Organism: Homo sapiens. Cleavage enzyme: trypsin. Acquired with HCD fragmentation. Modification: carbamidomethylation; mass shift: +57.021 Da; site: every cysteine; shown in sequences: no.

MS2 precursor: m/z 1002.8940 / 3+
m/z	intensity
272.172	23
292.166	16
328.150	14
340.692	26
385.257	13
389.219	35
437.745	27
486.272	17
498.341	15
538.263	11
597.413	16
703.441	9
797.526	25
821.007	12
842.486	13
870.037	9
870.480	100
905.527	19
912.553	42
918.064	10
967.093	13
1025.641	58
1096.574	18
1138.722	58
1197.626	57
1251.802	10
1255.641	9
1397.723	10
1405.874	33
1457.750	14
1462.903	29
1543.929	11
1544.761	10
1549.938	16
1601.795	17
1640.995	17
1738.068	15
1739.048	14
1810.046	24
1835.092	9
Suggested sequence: LVRTGGSAQPETPYSGPGLLIDSLVLLPR [near certain]
Mods: none
Chemical formula: C135H224N36O41
Monoisotopic mass: 3005.6550 Da
Backbone bonds with an ion: 15 of 28
Neutral mass: 3005.660 Da
Residues whose order the peaks leave open: L1-Q9, P10-E11, P13-Y14, P17-G18, S23-L24, P28-R29
Fragment ions: y_2 (272.172), internal PET (328.150), y_3 (385.257), y_4 (498.341), y_5 (597.413), y_13 2+ (703.441), y_7 (797.526), a_9 (842.486), b_9 (870.480), y_17 2+ (905.527), y_8 (912.553), y_9 (1025.641), b_11 (1096.574), y_10 (1138.722), b_12 (1197.626), y_11 (1251.802), y_13 (1405.874), b_14 (1457.750), y_14 (1462.903), b_15 (1544.761), y_15 (1549.938), b_16 (1601.795), y_17 (1810.046)